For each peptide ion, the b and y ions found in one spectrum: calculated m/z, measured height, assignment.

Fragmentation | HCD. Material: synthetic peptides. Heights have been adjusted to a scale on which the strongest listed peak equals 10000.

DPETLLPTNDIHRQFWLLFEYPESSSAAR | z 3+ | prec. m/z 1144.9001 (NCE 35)
175.119, 812 (y1)
213.087, 1152 (b2)
342.130, 1241 (b3)
404.225, 244 (y4)
443.177, 2102 (b4)
484.228, 355 (y9 2+)
556.261, 1644 (b5)
578.289, 992 (y6)
669.345, 1071 (b6)
804.385, 1918 (y8)
967.448, 1580 (y9)
981.489, 341 (b9)
1039.029, 307 (b17 2+)
1044.021, 264 (y17 2+)
1096.491, 936 (y10)
1112.550, 1040 (y18 2+)
1169.092, 1514 (y19 2+)
1169.105, 1514 (b19 2+)
1243.559, 1025 (y11)
1356.643, 862 (y12)
1382.677, 10000 (y23 2+)
1469.727, 564 (y13)
1495.762, 954 (y25 2+)
1655.806, 330 (y14)

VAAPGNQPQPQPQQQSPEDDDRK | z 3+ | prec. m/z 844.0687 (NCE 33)
147.113, 832 (y1)
171.113, 10000 (b2)
242.150, 2979 (b3)
303.214, 2837 (y2)
418.241, 3069 (y3)
437.699, 3394 (y7 2+)
481.215, 1220 (y8 2+)
533.268, 1827 (y4)
638.326, 1708 (b7)
648.295, 1447 (y5)
721.829, 8022 (y12 2+)
777.337, 1381 (y6)
834.385, 5757 (y14 2+)
874.390, 7656 (y7)
946.940, 4373 (y16 2+)
961.422, 6265 (y8)
1089.481, 2678 (y9)
1145.028, 4124 (y20 2+)
1217.539, 2283 (y10)
1345.598, 1246 (y11)
1442.651, 4260 (y12)
1667.762, 1980 (y14)

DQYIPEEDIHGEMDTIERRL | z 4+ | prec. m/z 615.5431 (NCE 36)
132.102, 1835 (y1)
222.656, 605 (y3 2+)
244.093, 9277 (b2)
394.243, 1981 (y6 2+)
407.156, 3154 (b3)
407.208, 274 (y10 3+)
444.304, 405 (y3)
452.894, 482 (y11 3+)
490.589, 316 (y12 3+)
517.277, 240 (y8 2+)
571.946, 502 (y14 3+)
610.309, 3081 (y10 2+)
647.311, 10000 (y16 3+)
678.838, 4033 (y11 2+)
735.380, 2347 (y12 2+)
787.478, 645 (y6)
792.894, 1587 (y13 2+)
857.415, 3337 (y14 2+)
921.936, 3171 (y15 2+)
970.463, 3276 (y16 2+)

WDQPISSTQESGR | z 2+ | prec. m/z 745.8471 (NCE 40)
175.119, 1989 (y1)
232.140, 421 (y2)
302.114, 2854 (b2)
319.172, 2700 (y3)
430.172, 983 (b3)
448.215, 594 (y4)
576.274, 1029 (y5)
677.321, 1569 (y6)
764.353, 2089 (y7)
851.385, 6909 (y8)
964.469, 2773 (y9)
1061.522, 10000 (y10)
1304.608, 1182 (y12)

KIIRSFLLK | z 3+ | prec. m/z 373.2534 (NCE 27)
147.113, 2969 (y1)
187.144, 50 (y3 2+)
242.186, 299 (b2)
260.197, 942 (y2)
299.705, 29 (b5 2+)
304.194, 29 (y5 2+)
355.270, 68 (b3)
382.245, 150 (y6 2+)
429.782, 1130 (b7 2+)
438.787, 4229 (y7 2+)
486.324, 389 (b8 2+)
495.329, 10000 (y8 2+)
511.371, 72 (b4)
520.349, 83 (y4)
607.381, 122 (y5)
745.472, 306 (b6)
763.482, 105 (y6)
858.556, 957 (b7)
876.567, 84 (y7)

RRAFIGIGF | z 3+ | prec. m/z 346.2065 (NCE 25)
166.086, 5977 (y1)
223.108, 2876 (y2)
266.161, 197 (b4 2+)
322.703, 342 (b5 2+)
351.214, 7329 (b6 2+)
407.756, 3174 (b7 2+)
436.267, 10000 (b8 2+)
701.421, 1783 (b6)

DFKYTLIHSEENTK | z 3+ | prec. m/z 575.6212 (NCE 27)
147.113, 1164 (y1)
248.160, 538 (y2)
263.103, 918 (b2)
362.203, 645 (y3)
391.198, 323 (b3)
422.693, 4131 (y7 2+)
479.235, 897 (y8 2+)
491.246, 302 (y4)
509.771, 1617 (b8 2+)
535.777, 1047 (y9 2+)
553.287, 433 (b9 2+)
554.261, 1173 (b4)
586.301, 2688 (y10 2+)
617.809, 442 (b10 2+)
620.289, 1028 (y5)
655.309, 413 (b5)
667.833, 10000 (y11 2+)
682.330, 778 (b11 2+)
707.321, 4668 (y6)
731.880, 5273 (y12 2+)
739.352, 745 (b12 2+)
768.393, 1696 (b6)
789.875, 543 (b13 2+)
844.380, 2487 (y7)
881.477, 1136 (b7)
957.464, 427 (y8)

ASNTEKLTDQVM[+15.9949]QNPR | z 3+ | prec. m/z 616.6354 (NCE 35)
159.076, 2625 (b2)
175.119, 1384 (y1)
272.172, 6577 (y2)
273.119, 410 (b3)
331.158, 1136 (y5 2+)
374.167, 799 (b4)
380.692, 764 (y6 2+)
386.215, 3535 (y3)
444.721, 392 (y7 2+)
480.735, 751 (b9 2+)
503.210, 729 (b5)
514.273, 8105 (y4)
544.765, 311 (b10 2+)
594.299, 116 (b11 2+)
631.305, 363 (b6)
661.309, 10000 (y5)
673.348, 1123 (y11 2+)
737.870, 438 (y12 2+)
744.389, 1317 (b7)
760.377, 2935 (y6)
788.393, 500 (y13 2+)
837.394, 331 (b15 2+)
845.415, 1154 (y14 2+)
845.436, 1154 (b8)
888.436, 1171 (y7)
888.931, 201 (y15 2+)
960.463, 1414 (b9)
1003.463, 793 (y8)
1088.522, 1041 (b10)
1104.510, 1124 (y9)
1217.594, 675 (y10)

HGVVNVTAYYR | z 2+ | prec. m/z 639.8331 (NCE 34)
175.119, 5640 (y1)
195.088, 10000 (b2)
294.156, 5073 (b3)
338.182, 1103 (y2)
393.224, 1722 (b4)
501.246, 697 (y3)
507.267, 1344 (b5)
572.283, 1372 (y4)
606.336, 880 (b6)
673.330, 3105 (y5)
772.399, 2052 (y6)
886.442, 4224 (y7)
941.484, 927 (b9)
985.510, 5171 (y8)
1084.579, 2566 (y9)
1141.600, 6602 (y10)

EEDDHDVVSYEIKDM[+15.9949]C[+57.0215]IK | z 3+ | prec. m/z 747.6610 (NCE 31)
147.113, 5396 (y1)
259.092, 1571 (b2)
260.197, 1620 (y2)
371.120, 327 (b6 2+)
374.119, 175 (b3)
405.696, 4846 (y6 2+)
420.228, 1782 (y3)
420.654, 384 (b7 2+)
462.238, 7324 (y7 2+)
470.188, 652 (b8 2+)
489.146, 290 (b4)
513.704, 989 (b9 2+)
526.759, 1329 (y8 2+)
567.263, 4014 (y4)
595.236, 243 (b10 2+)
608.291, 1813 (y9 2+)
626.205, 1670 (b5)
651.807, 3147 (y10 2+)
659.757, 628 (b11 2+)
682.290, 10000 (y5)
701.341, 2274 (y11 2+)
741.232, 3857 (b6)
750.875, 1320 (y12 2+)
808.389, 3352 (y13 2+)
810.385, 9419 (y6)
837.860, 1047 (b14 2+)
840.301, 5786 (b7)
876.918, 1661 (y14 2+)
911.378, 850 (b15 2+)
923.469, 4502 (y7)
934.432, 1155 (y15 2+)
939.369, 5059 (b8)
991.393, 1616 (b16 2+)
991.945, 2484 (y16 2+)
1026.401, 3333 (b9)
1052.511, 2593 (y8)
1056.467, 505 (y17 2+)
1189.464, 1346 (b10)
1215.575, 1114 (y9)
1302.607, 1844 (y10)
1318.507, 4358 (b11)
1401.675, 465 (y11)
1431.591, 1418 (b12)

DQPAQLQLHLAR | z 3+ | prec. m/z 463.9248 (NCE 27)
175.119, 532 (y1)
244.093, 2656 (b2)
246.156, 564 (y2)
248.653, 97 (y4 2+)
359.240, 586 (y3)
369.224, 103 (y6 2+)
425.767, 504 (y7 2+)
489.796, 950 (y8 2+)
496.299, 1038 (y4)
525.314, 1448 (y9 2+)
573.841, 10000 (y10 2+)
609.383, 966 (y5)
737.442, 1490 (y6)
850.526, 1196 (y7)
978.584, 712 (y8)
1049.621, 298 (y9)

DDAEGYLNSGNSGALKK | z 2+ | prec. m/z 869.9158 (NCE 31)
147.113, 1099 (y1)
231.061, 2998 (b2)
275.208, 1530 (y2)
302.098, 4504 (b3)
388.292, 1061 (y3)
431.141, 1143 (b4)
459.329, 376 (y4)
488.162, 2607 (b5)
488.265, 357 (y10 2+)
516.350, 1219 (y5)
544.807, 822 (y11 2+)
603.382, 1004 (y6)
626.338, 867 (y12 2+)
651.226, 2734 (b6)
654.849, 3167 (y13 2+)
717.425, 398 (y7)
719.370, 1547 (y14 2+)
754.889, 2578 (y15 2+)
764.310, 1079 (b7)
774.447, 2637 (y8)
812.402, 757 (y16 2+)
861.479, 4009 (y9)
965.385, 339 (b9)
975.522, 10000 (y10)
1088.606, 8545 (y11)
1251.669, 1986 (y12)
1308.691, 5166 (y13)
1437.733, 446 (y14)

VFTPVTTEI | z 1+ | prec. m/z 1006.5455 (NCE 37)
132.102, 335 (y1)
247.144, 10000 (b2)
261.145, 1743 (y2)
348.192, 3074 (b3)
362.192, 728 (y3)
445.245, 1744 (b4)
463.240, 570 (y4)
544.313, 694 (b5)
659.361, 1372 (y6)

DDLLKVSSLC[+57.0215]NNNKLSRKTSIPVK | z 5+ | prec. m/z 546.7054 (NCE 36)
147.113, 10000 (y1)
231.061, 3232 (b2)
246.181, 630 (y2)
343.234, 3867 (y3)
344.145, 1907 (b3)
457.229, 828 (b4)
486.274, 468 (b9 2+)
508.317, 300 (y9 2+)
533.649, 442 (y14 3+)
564.859, 960 (y10 2+)
585.324, 825 (b5)
586.993, 3826 (y15 3+)
624.688, 2205 (y16 3+)
628.906, 442 (y11 2+)
653.698, 1737 (y17 3+)
682.709, 2355 (y18 3+)
684.393, 782 (b6)
715.732, 1252 (y19 3+)
758.430, 1372 (y20 3+)
771.425, 500 (b7)
799.970, 1292 (y14 2+)
879.986, 1387 (y15 2+)
936.528, 699 (y16 2+)
1023.560, 673 (y18 2+)